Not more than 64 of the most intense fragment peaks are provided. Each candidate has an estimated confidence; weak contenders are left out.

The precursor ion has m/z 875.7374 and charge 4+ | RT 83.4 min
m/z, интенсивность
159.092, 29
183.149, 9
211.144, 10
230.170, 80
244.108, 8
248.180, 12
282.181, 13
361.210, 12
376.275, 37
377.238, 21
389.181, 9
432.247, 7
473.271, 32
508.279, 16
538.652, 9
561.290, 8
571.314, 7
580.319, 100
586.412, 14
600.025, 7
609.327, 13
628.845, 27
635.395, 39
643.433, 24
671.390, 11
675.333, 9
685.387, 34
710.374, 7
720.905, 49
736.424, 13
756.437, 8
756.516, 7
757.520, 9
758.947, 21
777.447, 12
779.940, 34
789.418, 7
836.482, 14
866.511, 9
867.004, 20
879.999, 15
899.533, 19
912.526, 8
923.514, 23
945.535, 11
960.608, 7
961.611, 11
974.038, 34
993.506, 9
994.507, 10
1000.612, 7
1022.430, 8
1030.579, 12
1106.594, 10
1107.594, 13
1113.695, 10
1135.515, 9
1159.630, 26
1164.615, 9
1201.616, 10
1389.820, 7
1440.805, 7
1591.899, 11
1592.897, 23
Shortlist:
#1 [+229.1629]-YRIPADVDPLAITSSLSSDGVLTVNGPRK[+229.1629] | 99%
Elemental formula: C149[13C]8H261N39[15N]2O48 | Calculated monoisotopic mass: 3498.9452 Da | Precursor error: -7.0 ppm | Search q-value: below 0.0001 | Source protein: Alpha-crystallin B chain (CRYAB, F6SYI2) | Precursor neutral mass: 3498.920 Da | Order not fixed by the main ion series: Y1-D6, V7-D8, S18-D19, G20-V21, T23-R28
Peak labels: 376.275 y1, 1000.612 y7, 1113.695 y8, 635.395 y10²⁺, 736.424 y12²⁺, 779.940 y13²⁺, 836.482 y14²⁺, 879.999 y15²⁺, 923.514 y16²⁺, 974.038 y17²⁺, 1030.579 y18²⁺, 945.535 b6, 473.271 b6²⁺, 1159.630 b8, 580.319 b8²⁺, 628.845 b9²⁺, 685.387 b10²⁺, 1440.805 b11, 720.905 b11²⁺, 777.447 b12²⁺, 571.314 b8-H2O²⁺, 183.149 internal IP-CO, 211.144 internal IP, 282.181 internal IPA, 230.170 cleaved tag
Apparently also in the isolation window: [+229.1629]-MAENLGFLGPLK[+229.1629] [z=2] - 432.247 b2, 561.290 b3, 586.412 y3, 643.433 y4, 675.333 b4, 756.516 y5, 960.608 y7

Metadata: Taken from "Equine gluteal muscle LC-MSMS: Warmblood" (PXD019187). Sample origin: Equus caballus. The protease used was trypsin. The instrument used was Q Exactive HF.